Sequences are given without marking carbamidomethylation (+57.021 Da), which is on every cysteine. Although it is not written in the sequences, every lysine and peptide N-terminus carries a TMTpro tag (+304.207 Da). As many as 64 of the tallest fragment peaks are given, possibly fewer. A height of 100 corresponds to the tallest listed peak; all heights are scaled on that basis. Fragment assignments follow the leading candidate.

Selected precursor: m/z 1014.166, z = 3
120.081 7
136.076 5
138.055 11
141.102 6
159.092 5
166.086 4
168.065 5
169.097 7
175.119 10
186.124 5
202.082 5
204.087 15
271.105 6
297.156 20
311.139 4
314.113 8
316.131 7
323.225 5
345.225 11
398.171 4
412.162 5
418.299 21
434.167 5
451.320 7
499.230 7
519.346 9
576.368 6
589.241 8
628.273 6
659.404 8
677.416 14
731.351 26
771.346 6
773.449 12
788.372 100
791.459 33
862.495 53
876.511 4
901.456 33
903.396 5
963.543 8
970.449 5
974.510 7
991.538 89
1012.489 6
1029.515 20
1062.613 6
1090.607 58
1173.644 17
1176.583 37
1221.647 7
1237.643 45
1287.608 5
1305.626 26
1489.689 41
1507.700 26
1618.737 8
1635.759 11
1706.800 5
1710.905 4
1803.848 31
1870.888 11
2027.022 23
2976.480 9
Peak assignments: y(1) (175.119); y(3) (345.225); y(6) (731.351); y(7) (788.372); y(8) (901.456); y(9) (1029.515); y(10) (1176.583); y(11) (1305.626); y(12) (1507.700); y(13) (1635.759); y(14) (1706.800); y(15) (1803.848); b(1) (418.299); b(2) (519.346); b(3) (576.368); b(4) (677.416); b(5) (791.459); b(6) (862.495); b(7) (991.538); b(8) (1090.607); b(9) (1237.643); y(7)-NH3 (771.346); y(9)-NH3 (1012.489); y(11)-H2O (1287.608); y(12)-H2O (1489.689); y(13)-NH3 (1618.737); b(4)-H2O (659.404); b(5)-H2O (773.449); b(7)-NH3 (974.510); b(9)-CH4SO (1173.644); a(7) (963.543); a(8) (1062.613); internal PA-CO (141.102); internal PA (169.097); internal PAQ (297.156); internal M(+15.99)PA (316.131); internal PAQW(+15.99) (499.230); internal PAQW(+15.99)E (628.273); imm. F (120.081); imm. W (159.092)
Top candidate: ITGTNAEVM(+15.99)PAQW(+15.99)EFQIGPCEGIR [fairly confident, 90%]
Theoretical neutral mass: 3039.4755 Da; Share of listed intensity explained: 83%; Backbone bonds with an ion: 20 of 23

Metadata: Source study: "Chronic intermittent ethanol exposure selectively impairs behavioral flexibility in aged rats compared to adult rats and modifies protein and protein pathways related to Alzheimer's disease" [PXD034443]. The sample is from Rattus norvegicus. Sample conditions: material: hippocampus; time: young adult (8 weeks old at start); tmt mix: ethanol gavage and water gavage rats; fraction: 22. Proteins were proteolysed with trypsin. MS instrument: Q Exactive HF.